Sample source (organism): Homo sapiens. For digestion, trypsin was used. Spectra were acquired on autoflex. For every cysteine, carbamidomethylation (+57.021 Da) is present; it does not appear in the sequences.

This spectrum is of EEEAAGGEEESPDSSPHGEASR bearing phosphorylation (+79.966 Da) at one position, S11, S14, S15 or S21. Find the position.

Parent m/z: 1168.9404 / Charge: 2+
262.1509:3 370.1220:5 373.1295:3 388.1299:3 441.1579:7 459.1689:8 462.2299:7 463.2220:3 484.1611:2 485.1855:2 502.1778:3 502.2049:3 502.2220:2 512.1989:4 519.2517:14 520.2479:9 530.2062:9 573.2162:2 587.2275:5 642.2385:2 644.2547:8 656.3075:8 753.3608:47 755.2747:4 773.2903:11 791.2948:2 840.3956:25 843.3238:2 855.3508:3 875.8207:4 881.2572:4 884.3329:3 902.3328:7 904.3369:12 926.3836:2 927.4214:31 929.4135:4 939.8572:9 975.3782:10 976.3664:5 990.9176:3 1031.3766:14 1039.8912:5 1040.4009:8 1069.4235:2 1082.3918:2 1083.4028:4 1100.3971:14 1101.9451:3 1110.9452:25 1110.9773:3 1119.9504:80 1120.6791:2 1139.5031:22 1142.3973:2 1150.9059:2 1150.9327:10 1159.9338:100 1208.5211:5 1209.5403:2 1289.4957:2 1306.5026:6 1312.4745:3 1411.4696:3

The modification is placed on S11, which gives EEEAAGGEEES[Phospho]PDSSPHGEASR. y9 at 927.4214 and y11 at 1139.5031: consistent with S11, not with S14. The ion evidence from y8 at 840.3956, y9 at 927.4214 and y11 at 1139.5031 matches a modified S11 and not a modification on S15. On the basis of y7 at 753.3608, y8 at 840.3956 and y9 at 927.4214, the site that fits is S11, not S21.

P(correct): 0.99
Peak annotations: 262.1509 y2 | 370.1220 b3-H2O | 388.1299 b3 | 441.1579 b4-H2O | 459.1689 b4 | 462.2299 y4 | 502.2220 y5-NH3 | 512.1989 b5-H2O | 519.2517 y5 | 530.2062 b5 | 587.2275 b6 | 644.2547 b7 | 656.3075 y6 | 753.3608 y7 | 755.2747 b8-H2O | 773.2903 b8 | 840.3956 y8 | 855.3508 y17-H3PO4++ | 875.8207 y16++ | 884.3329 b9-H2O | 902.3328 b9 | 904.3369 y17++ | 926.3836 y19-H3PO4++ | 927.4214 y9 | 939.8572 y18++ | 975.3782 y19++ | 990.9176 y20-H3PO4++ | 1031.3766 b10 | 1039.8912 y20++ | 1040.4009 y20++ 13C | 1100.3971 b11-H3PO4 | 1119.9504 parent-H3PO4++ | 1139.5031 y11 | 1159.9338 parent-H2O++ | 1208.5211 y12-H3PO4 | 1306.5026 y12 | 1312.4745 b13-H3PO4